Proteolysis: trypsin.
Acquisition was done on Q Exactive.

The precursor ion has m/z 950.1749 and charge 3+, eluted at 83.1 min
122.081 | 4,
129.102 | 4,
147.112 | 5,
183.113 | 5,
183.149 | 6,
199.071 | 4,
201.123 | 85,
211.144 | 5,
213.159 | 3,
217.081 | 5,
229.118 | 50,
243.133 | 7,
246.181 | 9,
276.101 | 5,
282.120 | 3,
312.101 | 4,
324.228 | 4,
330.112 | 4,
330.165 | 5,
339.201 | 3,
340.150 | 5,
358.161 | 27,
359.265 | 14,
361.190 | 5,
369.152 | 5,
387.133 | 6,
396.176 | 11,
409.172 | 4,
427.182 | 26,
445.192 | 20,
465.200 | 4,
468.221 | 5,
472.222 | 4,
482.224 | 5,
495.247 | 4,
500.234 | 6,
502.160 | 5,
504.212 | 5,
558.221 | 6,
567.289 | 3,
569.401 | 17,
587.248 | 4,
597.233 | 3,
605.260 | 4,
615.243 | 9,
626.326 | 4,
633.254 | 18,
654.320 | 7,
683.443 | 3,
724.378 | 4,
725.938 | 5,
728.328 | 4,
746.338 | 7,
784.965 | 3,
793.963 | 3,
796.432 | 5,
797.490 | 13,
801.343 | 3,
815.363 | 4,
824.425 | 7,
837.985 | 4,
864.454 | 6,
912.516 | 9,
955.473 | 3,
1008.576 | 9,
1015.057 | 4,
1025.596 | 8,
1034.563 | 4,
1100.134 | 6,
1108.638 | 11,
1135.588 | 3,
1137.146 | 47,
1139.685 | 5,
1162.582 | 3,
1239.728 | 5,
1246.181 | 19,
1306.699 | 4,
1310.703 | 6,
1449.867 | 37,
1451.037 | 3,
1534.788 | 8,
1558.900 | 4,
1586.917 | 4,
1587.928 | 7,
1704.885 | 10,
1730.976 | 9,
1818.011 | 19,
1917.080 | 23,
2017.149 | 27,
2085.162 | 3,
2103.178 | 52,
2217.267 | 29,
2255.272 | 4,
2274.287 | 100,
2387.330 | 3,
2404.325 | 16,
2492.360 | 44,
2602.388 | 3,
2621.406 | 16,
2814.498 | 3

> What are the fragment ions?
147.11: y1
246.18: y2
359.27: y3
569.40: y5
683.44: y6
797.49: y7
912.52: y8
1025.60: y9
1239.73: y11
1449.87: y13
1586.92: y14
793.96: y14++
1730.98: y16
1818.01: y17
1917.08: y18
1008.58: y19++
2103.18: y20
1108.64: y21++
1137.15: y22++
2404.33: y23
1246.18: y24++
1310.70: y25++
229.12: b2
358.16: b3
445.19: b4
633.25: b6
746.34: b7
129.10: y1-H2O
784.97: y14-H2O++
2085.16: y20-H2O
2255.27: y22-H2O
2602.39: y25-H2O
340.15: b3-H2O
427.18: b4-H2O
558.22: b5-H2O
615.24: b6-H2O
728.33: b7-H2O
815.36: b8-H2O
201.12: a2
330.17: a3
605.26: a6
183.15: internal PL-CO
199.07: internal ES-H2O
211.14: internal PL
213.16: internal IV
217.08: internal ES
243.13: internal LE
276.10: internal SMG
282.12: internal GSH
324.23: internal PII
369.15: internal SGSH
1587.93: y14 isotope

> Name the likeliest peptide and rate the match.
DLESMGISVVSGSHPLTLLDNNPIIVK [secure]

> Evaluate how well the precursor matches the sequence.
By calculation the m/z is 950.1757, which means an error of -0.8 ppm.

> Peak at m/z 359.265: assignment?
m/z 359.265 = y3; the last 3 residues (IVK), charge 1+.

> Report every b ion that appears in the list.
b2, b3, b4, b6 and b7.